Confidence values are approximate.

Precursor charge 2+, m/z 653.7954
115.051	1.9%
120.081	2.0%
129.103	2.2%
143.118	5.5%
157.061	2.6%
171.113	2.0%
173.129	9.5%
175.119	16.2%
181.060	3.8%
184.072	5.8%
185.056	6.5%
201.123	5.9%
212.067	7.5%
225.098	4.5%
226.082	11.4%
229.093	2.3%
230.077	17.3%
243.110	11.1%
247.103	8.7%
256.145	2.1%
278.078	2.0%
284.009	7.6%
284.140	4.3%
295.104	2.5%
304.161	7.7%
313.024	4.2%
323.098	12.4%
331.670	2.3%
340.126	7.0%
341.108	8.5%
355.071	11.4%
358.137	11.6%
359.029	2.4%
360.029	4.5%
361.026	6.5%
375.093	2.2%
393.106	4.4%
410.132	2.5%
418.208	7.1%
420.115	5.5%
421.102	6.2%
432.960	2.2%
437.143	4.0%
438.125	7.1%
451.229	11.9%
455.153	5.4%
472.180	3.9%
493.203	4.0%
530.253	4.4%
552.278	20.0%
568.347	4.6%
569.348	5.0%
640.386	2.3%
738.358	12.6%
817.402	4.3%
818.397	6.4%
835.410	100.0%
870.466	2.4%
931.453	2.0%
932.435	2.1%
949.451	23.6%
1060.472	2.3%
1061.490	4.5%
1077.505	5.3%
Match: N[Deamidated]NQNPWTFER
Confidence in the match: 0.50
Other possibilities: NN[Deamidated]QNPWTFER [0.45]
Positional isomers that this scan does not fully resolve.
Taxon: Homo sapiens | Measured neutral mass: 1305.576 Da
Peak annotations, assuming the first:
m/z 175.119: y1
m/z 304.161: y2
m/z 451.229: y3
m/z 552.278: y4
m/z 738.358: y5
m/z 835.410: y6
m/z 418.208: y6^2
m/z 949.451: y7
m/z 1077.505: y8
m/z 230.077: b2
m/z 358.137: b3
m/z 472.180: b4
m/z 817.402: y6-H2O
m/z 932.435: y7-NH3
m/z 530.253: y8-H2O^2
m/z 212.067: b2-H2O
m/z 340.126: b3-H2O
m/z 341.108: b3-NH3
m/z 455.153: b4-NH3
m/z 243.110: internal NQ
m/z 256.145: internal PW-CO
m/z 284.140: internal PW
m/z 120.081: immonium F

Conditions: Sample: Homo sapiens. Protease: trypsin. How were the ions fragmented? By HCD.